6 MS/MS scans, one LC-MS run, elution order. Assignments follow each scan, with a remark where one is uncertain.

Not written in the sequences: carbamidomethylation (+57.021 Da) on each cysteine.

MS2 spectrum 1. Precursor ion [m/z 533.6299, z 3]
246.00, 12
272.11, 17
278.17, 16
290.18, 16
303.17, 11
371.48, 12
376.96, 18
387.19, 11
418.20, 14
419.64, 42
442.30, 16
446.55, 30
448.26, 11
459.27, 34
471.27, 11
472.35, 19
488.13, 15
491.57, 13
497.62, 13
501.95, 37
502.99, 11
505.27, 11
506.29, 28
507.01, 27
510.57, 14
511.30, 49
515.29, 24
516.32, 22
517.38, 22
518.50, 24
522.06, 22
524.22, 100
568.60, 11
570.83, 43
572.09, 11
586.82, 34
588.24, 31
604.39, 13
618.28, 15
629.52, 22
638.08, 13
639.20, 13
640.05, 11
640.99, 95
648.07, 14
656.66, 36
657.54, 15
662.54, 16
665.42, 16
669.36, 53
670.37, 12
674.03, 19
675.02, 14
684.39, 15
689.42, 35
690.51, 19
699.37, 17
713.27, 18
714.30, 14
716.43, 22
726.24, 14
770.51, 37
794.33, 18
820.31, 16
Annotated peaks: 442.30 (b7++ or y4-NH3), 459.27 (y4), 506.29 (b8++), 570.83 (b9++), 588.24 (y5), 684.39 (b11++), 716.43 (y6), 770.51 (b6)
Possible peptides:
* RRLESQLQEVQGR | 0.90
Mods: none
Calculated mass: 1597.8649 Da
Mass error: +1.9 ppm
Matched intensity: 16%
Protein: Myosin heavy chain 14 (MYH14, A0A8C0SH75)
Taxon: Canis lupus

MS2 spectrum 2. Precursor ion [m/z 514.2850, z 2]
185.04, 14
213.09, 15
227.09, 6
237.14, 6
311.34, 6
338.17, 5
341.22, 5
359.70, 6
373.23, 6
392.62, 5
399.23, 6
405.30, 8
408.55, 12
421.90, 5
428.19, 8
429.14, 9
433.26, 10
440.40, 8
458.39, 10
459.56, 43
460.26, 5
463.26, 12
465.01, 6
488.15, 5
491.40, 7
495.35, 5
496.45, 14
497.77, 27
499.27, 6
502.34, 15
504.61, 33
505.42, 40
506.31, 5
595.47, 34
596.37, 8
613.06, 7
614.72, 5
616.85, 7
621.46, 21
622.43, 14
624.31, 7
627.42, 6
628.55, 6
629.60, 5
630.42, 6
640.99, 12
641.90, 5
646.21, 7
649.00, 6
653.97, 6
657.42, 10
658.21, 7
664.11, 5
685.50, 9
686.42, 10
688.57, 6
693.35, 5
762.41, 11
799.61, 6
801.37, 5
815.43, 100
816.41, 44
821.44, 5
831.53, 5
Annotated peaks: none made
Possible peptides: no peptide assigned

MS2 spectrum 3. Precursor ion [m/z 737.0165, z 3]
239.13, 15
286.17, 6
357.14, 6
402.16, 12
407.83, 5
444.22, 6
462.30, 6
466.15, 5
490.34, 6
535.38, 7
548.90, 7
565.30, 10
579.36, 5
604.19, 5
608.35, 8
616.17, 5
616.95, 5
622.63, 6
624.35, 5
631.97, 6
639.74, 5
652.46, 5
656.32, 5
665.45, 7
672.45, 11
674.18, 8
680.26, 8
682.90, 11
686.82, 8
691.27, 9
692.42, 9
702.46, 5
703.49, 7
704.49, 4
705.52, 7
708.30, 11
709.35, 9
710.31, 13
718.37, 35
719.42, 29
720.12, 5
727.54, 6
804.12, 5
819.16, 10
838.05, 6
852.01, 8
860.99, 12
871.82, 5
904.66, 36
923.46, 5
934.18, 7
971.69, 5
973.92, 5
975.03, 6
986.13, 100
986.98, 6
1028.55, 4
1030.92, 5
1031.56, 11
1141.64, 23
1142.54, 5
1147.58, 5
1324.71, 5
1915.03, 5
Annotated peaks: 239.13 (b2), 402.16 (b3), 682.90 (y11++), 703.49 (y17+++), 705.52 (y5), 804.12 (y13++), 852.01 (y14-H2O++), 860.99 (y14++), 904.66 (y15++), 986.13 (y16++)
Possible peptides:
* THYSNIEANESEEVRQFR | 0.90
Mods: none
Calculated mass: 2208.0196 Da
Mass error: +3.7 ppm
Matched intensity: 34%

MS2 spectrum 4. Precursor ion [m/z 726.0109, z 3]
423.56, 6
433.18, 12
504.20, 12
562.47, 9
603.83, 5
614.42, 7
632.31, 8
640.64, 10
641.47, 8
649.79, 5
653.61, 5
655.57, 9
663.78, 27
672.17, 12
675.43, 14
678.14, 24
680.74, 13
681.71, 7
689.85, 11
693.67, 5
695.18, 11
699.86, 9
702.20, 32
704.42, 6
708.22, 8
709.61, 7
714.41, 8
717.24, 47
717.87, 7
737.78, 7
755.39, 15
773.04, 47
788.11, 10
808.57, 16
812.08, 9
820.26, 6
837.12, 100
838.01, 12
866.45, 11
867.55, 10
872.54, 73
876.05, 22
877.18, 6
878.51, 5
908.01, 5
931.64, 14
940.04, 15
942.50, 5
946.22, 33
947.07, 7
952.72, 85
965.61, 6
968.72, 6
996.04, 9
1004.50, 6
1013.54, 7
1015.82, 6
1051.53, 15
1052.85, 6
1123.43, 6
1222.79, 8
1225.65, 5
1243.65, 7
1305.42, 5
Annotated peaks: 433.18 (b4), 504.20 (b5), 632.31 (b7), 678.14 (y18+++), 680.74 (y11++), 704.42 (b14++), 773.04 (y13++), 808.57 (y14++ or b16-H2O++), 837.12 (y15++), 872.54 (y16++), 931.64 (b10), 952.72 (y17++)
Possible peptides:
* SGQCAGAALDVFTEEPPRDR | 0.90
Mods: only the fixed ones
Calculated mass: 2175.0015 Da
Mass error: +4.3 ppm
Matched intensity: 43%

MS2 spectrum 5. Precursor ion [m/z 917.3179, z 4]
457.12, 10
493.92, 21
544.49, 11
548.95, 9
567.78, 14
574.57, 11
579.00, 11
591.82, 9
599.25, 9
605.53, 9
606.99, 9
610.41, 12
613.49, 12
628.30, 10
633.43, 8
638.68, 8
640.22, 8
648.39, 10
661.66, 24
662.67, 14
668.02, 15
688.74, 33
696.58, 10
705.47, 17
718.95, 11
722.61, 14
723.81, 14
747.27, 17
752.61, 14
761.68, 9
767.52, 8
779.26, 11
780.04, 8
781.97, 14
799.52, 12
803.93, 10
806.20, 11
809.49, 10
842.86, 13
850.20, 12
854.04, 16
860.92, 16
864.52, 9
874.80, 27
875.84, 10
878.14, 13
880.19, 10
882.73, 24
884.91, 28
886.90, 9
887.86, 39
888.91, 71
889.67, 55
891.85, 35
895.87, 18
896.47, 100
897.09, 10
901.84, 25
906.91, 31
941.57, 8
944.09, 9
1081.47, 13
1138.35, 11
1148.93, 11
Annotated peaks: none made
Possible peptides: no confident match

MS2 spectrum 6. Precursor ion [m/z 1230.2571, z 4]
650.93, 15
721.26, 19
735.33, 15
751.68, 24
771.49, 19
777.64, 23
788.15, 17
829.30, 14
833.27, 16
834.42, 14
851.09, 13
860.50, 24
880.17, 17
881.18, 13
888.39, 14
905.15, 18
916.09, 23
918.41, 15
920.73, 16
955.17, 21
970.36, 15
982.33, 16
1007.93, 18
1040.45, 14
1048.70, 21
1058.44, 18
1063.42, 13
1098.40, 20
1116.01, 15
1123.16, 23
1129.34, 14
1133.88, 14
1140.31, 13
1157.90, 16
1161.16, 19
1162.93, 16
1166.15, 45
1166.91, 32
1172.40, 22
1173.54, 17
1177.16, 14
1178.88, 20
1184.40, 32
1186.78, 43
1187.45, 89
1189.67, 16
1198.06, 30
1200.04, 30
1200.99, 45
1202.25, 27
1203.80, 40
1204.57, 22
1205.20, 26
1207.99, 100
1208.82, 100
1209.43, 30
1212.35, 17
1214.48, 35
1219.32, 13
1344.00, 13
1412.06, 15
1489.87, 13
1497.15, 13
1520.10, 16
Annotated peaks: none made
Possible peptides: no peptide assigned

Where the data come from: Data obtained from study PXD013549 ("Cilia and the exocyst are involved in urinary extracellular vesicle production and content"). Sample species: Canis lupus familiaris. Experimental condition: strain: MDCK; material: extracellular vesicles from conditioned medium; medium: MEM with 5% exosome-depleted FBS; extract: ultracentrifugation pellet, tryptic digest. The protein sample was treated with trypsin for digestion. Tandem mass spectra were obtained on LTQ Orbitrap Elite. Fragment tolerance: 0.5 m/z.